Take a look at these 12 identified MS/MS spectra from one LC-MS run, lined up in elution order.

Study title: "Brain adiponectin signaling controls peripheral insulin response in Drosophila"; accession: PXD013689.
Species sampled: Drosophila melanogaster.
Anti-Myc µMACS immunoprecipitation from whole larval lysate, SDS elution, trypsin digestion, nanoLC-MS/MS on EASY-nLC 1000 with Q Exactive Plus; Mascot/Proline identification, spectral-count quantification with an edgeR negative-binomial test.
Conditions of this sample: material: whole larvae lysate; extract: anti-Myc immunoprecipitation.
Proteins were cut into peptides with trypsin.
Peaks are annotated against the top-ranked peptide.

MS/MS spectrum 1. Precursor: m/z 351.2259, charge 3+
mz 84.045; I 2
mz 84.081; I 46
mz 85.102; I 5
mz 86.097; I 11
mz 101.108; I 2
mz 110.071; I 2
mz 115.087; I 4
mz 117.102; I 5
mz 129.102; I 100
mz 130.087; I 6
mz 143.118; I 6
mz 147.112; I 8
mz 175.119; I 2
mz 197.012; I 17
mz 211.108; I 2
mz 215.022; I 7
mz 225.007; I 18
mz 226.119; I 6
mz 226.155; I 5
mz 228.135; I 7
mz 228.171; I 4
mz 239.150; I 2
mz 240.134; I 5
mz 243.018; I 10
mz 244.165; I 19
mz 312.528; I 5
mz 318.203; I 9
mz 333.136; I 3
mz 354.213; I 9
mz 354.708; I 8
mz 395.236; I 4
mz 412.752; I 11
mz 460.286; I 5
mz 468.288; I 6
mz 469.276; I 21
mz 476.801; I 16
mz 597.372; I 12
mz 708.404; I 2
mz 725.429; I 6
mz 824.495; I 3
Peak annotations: {"147.112": "y1 +K", "244.165": "y2 +P", "469.276": "y4 +PQ", "597.372": "y5 +K", "725.429": "y6 +Q", "824.495": "y7 +V", "412.752": "y7++", "476.801": "y8++ +K", "318.203": "y8+++", "228.171": "b2 +VK", "129.102": "y1-H2O", "130.087": "y1-NH3", "226.155": "y2-H2O", "354.213": "y3-H2O", "708.404": "y6-NH3", "354.708": "y6-NH3++", "468.288": "y8-NH3++", "84.045": "imm Q-NH3", "84.081": "imm K-NH3", "101.108": "imm K"}
Proposed peptides:
#1 VKVQKPQPK 99%
Explained intensity: 70% | Backbone bonds with an ion: 7 of 8 | Source protein: Ribosomal L1 domain-containing protein CG13096 (CG13096, Q9VLK2)

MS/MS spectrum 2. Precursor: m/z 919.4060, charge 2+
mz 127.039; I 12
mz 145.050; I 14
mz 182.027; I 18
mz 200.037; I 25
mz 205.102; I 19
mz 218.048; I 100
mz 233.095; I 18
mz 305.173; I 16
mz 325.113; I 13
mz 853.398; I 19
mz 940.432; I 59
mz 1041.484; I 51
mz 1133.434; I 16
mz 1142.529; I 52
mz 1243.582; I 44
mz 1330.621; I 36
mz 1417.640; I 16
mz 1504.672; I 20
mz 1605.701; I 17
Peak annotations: {"853.398": "y8", "940.432": "y9 +S", "1041.484": "y10 +T", "1142.529": "y11 +T", "1243.582": "y12 +T", "1330.621": "y13 +S", "1417.640": "y14 +S", "1504.672": "y15 +S", "1605.701": "y16 +T", "233.095": "b2 +TM", "205.102": "a2"}
Proposed peptides:
#1 TMTSSSTTTSSSSTTNTR 99%
Explained intensity: 62% | Backbone bonds with an ion: 9 of 17

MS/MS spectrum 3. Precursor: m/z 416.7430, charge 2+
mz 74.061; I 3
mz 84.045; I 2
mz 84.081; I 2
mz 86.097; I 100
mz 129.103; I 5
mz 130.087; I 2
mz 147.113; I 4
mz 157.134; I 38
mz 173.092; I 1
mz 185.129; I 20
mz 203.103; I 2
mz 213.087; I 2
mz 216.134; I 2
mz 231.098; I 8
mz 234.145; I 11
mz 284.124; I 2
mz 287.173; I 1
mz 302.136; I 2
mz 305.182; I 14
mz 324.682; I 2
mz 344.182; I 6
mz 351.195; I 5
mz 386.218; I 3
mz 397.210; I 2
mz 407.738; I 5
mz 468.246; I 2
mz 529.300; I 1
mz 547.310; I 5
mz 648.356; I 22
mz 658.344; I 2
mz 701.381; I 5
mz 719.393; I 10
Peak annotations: {"147.113": "y1 +K", "234.145": "y2 +S", "305.182": "y3 +A", "547.310": "y5 +EI", "648.356": "y6 +T", "324.682": "y6++", "719.393": "y7 +A", "185.129": "b2 +LA", "129.103": "y1-H2O", "130.087": "y1-NH3", "216.134": "y2-H2O", "287.173": "y3-H2O", "529.300": "y5-H2O", "701.381": "y7-H2O", "351.195": "y7-H2O++", "397.210": "b4-H2O", "157.134": "a2", "407.738": "prec-H2O++", "173.092": "internal AT", "203.103": "internal TE-CO", "213.087": "internal TE-H2O", "231.098": "internal TE", "284.124": "internal ATE-H2O", "302.136": "internal ATE", "344.182": "internal TEI", "74.061": "imm T", "84.045": "imm E-H2O", "84.081": "imm K-NH3", "86.097": "imm L/I"}
Proposed peptides:
#1 LATEIASK 99%
Explained intensity: 98% | Backbone bonds with an ion: 6 of 7 | Source protein: Transcription factor BTF3 (bic, Q9U9Q7)

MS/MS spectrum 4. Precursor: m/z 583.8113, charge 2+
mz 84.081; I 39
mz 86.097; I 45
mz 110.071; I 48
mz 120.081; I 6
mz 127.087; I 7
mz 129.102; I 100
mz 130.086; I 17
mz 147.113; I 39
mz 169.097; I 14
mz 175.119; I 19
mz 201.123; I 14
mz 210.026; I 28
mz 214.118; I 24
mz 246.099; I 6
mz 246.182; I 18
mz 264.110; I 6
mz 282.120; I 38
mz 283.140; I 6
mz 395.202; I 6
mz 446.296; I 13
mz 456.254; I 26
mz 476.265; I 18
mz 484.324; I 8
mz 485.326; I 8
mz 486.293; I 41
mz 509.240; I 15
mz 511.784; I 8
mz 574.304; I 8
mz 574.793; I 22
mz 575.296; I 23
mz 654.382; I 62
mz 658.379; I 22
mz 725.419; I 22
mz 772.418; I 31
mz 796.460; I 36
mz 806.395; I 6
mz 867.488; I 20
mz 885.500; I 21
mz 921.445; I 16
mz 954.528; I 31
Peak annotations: {"147.113": "y1 +K", "246.182": "y2 +V", "446.296": "y4 +TV", "658.379": "y6 +PD", "772.418": "y7 +N", "885.500": "y8 +I", "511.784": "y9++ +H", "282.120": "b3 +GSH", "395.202": "b4 +I", "509.240": "b5 +N", "921.445": "b9", "129.102": "y1-H2O", "130.086": "y1-NH3", "867.488": "y8-H2O", "264.110": "b3-H2O", "575.296": "prec-NH3++", "201.123": "internal TV", "84.081": "imm K-NH3", "86.097": "imm L/I", "110.071": "imm H"}
Proposed peptides:
#1 GSHINPDTVVK 99%
Explained intensity: 58% | Backbone bonds with an ion: 7 of 10

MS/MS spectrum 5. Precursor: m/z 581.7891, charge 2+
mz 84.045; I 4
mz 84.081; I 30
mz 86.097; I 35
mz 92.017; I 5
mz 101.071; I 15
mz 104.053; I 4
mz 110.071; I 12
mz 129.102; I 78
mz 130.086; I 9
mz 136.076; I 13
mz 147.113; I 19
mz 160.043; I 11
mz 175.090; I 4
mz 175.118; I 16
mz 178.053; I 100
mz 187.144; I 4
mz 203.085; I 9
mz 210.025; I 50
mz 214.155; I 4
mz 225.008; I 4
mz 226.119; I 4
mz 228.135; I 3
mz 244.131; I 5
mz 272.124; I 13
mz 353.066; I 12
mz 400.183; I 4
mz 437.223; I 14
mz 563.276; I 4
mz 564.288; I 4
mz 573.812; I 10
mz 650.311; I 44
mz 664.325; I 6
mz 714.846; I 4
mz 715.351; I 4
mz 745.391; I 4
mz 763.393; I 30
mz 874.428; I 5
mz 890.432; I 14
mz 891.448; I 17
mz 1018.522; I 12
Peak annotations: {"175.118": "y1 +R", "563.276": "y5", "650.311": "y6 +S", "763.393": "y7 +I", "891.448": "y8 +Q", "272.124": "b3 +DGV", "400.183": "b4 +Q", "745.391": "y7-H2O", "874.428": "y8-NH3", "437.223": "y8-H2O++", "244.131": "a3", "84.045": "imm E-H2O", "86.097": "imm L/I", "101.071": "imm Q"}
Proposed peptides:
#1 DGVQISSTAER 99%
Explained intensity: 33% | Backbone bonds with an ion: 5 of 10 | Source protein: Titin (sls, Q9I7U4)

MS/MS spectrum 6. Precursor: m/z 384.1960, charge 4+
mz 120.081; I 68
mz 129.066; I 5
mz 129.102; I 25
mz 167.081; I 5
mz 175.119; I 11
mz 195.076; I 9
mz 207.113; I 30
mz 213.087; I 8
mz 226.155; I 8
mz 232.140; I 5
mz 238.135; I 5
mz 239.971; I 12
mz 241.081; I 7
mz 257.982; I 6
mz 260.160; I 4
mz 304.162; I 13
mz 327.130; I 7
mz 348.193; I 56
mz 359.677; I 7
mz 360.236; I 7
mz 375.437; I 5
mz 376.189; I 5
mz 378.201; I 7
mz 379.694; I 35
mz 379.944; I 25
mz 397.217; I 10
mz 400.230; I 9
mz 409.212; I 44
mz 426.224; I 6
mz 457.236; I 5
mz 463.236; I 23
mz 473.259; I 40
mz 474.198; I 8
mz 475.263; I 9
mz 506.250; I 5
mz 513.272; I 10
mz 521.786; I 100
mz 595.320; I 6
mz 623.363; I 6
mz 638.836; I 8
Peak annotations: {"175.119": "y1 +R", "304.162": "y2 +E", "359.677": "y5++ +ERE", "409.212": "y6++ +V", "473.259": "y7++ +K", "521.786": "y8++ +P", "348.193": "y8+++", "595.320": "y9++ +F", "397.217": "y9+++", "638.836": "y10++ +S", "426.224": "y10+++", "513.272": "y8-NH3++", "241.081": "b2-NH3", "327.130": "b3-H2O", "474.198": "b4-H2O", "379.694": "prec-H2O++++", "379.944": "prec-NH3++++", "226.155": "internal PK", "120.081": "imm F"}
Proposed peptides:
#1 QESFPKVEREER 99%
Explained intensity: 70% | Backbone bonds with an ion: 8 of 11 | Source protein: IP13321p (Dmel\CG15784, Q9W4C1)

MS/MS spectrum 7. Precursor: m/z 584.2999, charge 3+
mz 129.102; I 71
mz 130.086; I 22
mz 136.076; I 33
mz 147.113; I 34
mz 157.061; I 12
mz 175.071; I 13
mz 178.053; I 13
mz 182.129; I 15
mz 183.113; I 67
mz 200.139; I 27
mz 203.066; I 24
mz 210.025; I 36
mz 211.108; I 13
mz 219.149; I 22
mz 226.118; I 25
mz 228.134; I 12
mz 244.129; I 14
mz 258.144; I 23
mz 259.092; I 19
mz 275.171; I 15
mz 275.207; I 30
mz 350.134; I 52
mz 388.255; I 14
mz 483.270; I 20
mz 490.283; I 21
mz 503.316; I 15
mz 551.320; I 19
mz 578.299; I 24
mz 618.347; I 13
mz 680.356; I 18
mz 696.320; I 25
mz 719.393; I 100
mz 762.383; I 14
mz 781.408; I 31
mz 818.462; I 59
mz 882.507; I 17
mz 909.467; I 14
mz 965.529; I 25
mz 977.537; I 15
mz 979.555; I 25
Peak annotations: {"147.113": "y1 +K", "275.171": "y2 +Q", "388.255": "y3 +L", "551.320": "y4 +Y", "680.356": "y5 +E", "781.408": "y6 +T", "909.467": "y7 +Q", "762.383": "y12++", "228.134": "b2 +QV", "129.102": "y1-H2O", "130.086": "y1-NH3", "258.144": "y2-NH3", "211.108": "b2-NH3", "696.320": "b6-H2O", "200.139": "a2", "578.299": "prec-H2O+++", "136.076": "imm Y"}
Proposed peptides:
#1 QVEEIDKQTEYLQK 99%
Explained intensity: 39% | Backbone bonds with an ion: 8 of 13

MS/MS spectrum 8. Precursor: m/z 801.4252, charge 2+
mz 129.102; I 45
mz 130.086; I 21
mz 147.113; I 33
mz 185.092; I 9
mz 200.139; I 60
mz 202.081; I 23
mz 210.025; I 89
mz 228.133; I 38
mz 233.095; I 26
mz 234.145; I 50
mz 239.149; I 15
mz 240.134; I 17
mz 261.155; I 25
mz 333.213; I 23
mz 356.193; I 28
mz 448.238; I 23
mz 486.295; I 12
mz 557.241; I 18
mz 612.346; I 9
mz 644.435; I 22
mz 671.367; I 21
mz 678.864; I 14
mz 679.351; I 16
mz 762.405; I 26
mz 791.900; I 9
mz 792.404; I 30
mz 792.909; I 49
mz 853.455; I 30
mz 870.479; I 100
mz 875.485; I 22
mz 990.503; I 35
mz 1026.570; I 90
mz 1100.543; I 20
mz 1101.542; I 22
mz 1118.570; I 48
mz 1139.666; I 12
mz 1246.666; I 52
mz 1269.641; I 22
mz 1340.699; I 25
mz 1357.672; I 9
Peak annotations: {"147.113": "y1 +K", "234.145": "y2 +S", "333.213": "y3 +V", "448.238": "y4 +D", "762.405": "y7 +SNL", "875.485": "y8 +L", "990.503": "y9 +D", "1118.570": "y10 +Q", "1246.666": "y11 +K", "228.133": "b2 +NL", "356.193": "b3 +Q", "612.346": "b5 +KQ", "1269.641": "b11", "129.102": "y1-H2O", "130.086": "y1-NH3", "1101.542": "y10-NH3", "678.864": "y12-H2O++", "679.351": "y12-NH3++", "200.139": "a2", "792.909": "prec-NH3++", "202.081": "internal SN"}
Proposed peptides:
#1 NLQKQDLSNLDVSK 99%
Explained intensity: 53% | Backbone bonds with an ion: 10 of 13

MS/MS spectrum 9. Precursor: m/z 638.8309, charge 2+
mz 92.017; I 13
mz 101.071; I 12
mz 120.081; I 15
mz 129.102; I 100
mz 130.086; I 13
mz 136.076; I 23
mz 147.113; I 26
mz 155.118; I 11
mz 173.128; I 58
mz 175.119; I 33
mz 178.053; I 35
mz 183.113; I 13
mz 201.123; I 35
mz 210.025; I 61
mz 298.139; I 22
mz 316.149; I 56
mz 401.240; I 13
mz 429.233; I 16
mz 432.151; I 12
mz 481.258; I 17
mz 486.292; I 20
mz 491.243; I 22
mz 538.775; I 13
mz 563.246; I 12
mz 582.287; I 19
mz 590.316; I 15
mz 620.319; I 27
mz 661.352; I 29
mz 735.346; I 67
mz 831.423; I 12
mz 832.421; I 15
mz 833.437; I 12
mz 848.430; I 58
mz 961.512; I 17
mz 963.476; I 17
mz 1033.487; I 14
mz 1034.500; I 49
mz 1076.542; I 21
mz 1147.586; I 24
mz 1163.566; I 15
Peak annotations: {"175.119": "y1 +R", "620.319": "y5", "735.346": "y6 +D", "848.430": "y7 +L", "961.512": "y8 +L", "481.258": "y8++", "1076.542": "y9 +D", "538.775": "y9++", "1163.566": "y10 +S", "582.287": "y10++", "201.123": "b2 +LS", "316.149": "b3 +D", "429.233": "b4 +L", "183.113": "b2-H2O", "298.139": "b3-H2O", "173.128": "a2", "401.240": "a4"}
Proposed peptides:
#1 LSDLLDEGMKR 99%
Explained intensity: 47% | Backbone bonds with an ion: 7 of 10 | Source protein: Probable arginine--tRNA ligase, cytoplasmic (ArgRS, Q9VXN4)

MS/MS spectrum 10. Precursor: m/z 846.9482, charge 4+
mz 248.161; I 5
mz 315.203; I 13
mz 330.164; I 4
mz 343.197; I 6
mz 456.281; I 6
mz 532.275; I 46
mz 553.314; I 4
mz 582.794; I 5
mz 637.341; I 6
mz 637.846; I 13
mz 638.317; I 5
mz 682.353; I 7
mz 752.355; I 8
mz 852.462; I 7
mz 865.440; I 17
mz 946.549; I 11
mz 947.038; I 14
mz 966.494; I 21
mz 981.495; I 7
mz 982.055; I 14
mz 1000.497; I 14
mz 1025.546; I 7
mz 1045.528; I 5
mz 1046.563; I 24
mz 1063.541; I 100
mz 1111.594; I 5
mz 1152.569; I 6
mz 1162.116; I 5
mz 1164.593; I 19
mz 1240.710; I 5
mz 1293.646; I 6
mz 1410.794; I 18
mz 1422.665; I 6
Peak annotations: {"248.161": "y2 +TK", "638.317": "y5 +NFE", "752.355": "y6 +N", "865.440": "y7 +L", "966.494": "y8 +T", "1063.541": "y9 +P", "532.275": "y9++", "1164.593": "y10 +T", "582.794": "y10++", "1293.646": "y11 +E", "1422.665": "y12 +E", "343.197": "b4", "456.281": "b5 +L", "1240.710": "b12", "1410.794": "b14 +AV", "946.549": "b19++", "982.055": "b20++ +A", "1046.563": "b21++ +E", "1045.528": "y9-H2O", "315.203": "a4", "330.164": "internal ETV"}
Proposed peptides:
#1 TAGILVNKNETVAVKPAANAEETPTLNNFETK 90%
Explained intensity: 78% | Backbone bonds with an ion: 14 of 31 | Source protein: Aluminum tubes, isoform G (alt, Q960Y8)

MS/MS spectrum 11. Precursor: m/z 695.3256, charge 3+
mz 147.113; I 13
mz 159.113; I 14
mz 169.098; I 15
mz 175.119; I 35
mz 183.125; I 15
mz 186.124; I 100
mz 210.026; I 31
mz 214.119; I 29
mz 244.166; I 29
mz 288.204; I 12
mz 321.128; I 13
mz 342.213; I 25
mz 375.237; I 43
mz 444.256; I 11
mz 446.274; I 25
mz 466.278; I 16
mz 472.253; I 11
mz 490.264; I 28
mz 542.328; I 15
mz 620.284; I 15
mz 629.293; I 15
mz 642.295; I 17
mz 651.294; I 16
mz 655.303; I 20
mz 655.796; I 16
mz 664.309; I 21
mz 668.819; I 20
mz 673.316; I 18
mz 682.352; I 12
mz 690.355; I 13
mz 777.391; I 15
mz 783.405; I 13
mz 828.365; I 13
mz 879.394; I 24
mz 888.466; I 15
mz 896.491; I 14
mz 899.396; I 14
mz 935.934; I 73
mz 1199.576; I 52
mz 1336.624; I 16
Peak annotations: {"175.119": "y1 +R", "466.278": "y3 +KY", "682.352": "y5 +TD", "783.405": "y6 +T", "896.491": "y7 +L", "1199.576": "y10 +GMD", "1336.624": "y11 +H", "668.819": "y11++", "879.394": "y14++ +C(+57.02)NF", "935.934": "y15++ +L", "214.119": "b2 +NV", "651.294": "b11++", "642.295": "b11-H2O++", "186.124": "a2"}
Proposed peptides:
#1 NVLC(+57.02)NFHGMDLTTDKYR 99%
Explained intensity: 48% | Backbone bonds with an ion: 9 of 16 | Source protein: Small ribosomal subunit protein eS1 (RpS3A, P55830)

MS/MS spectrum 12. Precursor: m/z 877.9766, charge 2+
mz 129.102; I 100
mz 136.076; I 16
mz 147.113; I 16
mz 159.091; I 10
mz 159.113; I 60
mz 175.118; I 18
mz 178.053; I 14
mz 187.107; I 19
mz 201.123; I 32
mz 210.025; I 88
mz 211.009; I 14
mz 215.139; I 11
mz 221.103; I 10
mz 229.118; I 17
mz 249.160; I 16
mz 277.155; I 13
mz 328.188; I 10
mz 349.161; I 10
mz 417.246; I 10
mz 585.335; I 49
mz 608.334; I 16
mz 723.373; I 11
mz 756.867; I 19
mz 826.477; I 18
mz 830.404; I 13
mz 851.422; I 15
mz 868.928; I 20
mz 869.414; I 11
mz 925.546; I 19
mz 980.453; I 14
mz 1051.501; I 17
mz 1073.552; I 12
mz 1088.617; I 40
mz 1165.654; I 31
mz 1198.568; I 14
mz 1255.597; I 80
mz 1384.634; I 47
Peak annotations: {"147.113": "y1 +K", "417.246": "y5", "585.335": "y7 +PA", "826.477": "y9 +LQ", "925.546": "y10 +V", "1088.617": "y11 +Y", "277.155": "b2 +LY", "830.404": "b6", "129.102": "y1-H2O", "201.123": "y2-NH3", "249.160": "a2", "136.076": "imm Y"}
Proposed peptides:
#1 LYFDKYVLQPAAAGAK 90%
Explained intensity: 37% | Backbone bonds with an ion: 7 of 15 | Source protein: ATPase family AAA domain-containing protein 3A homolog (bor, Q9VEX6)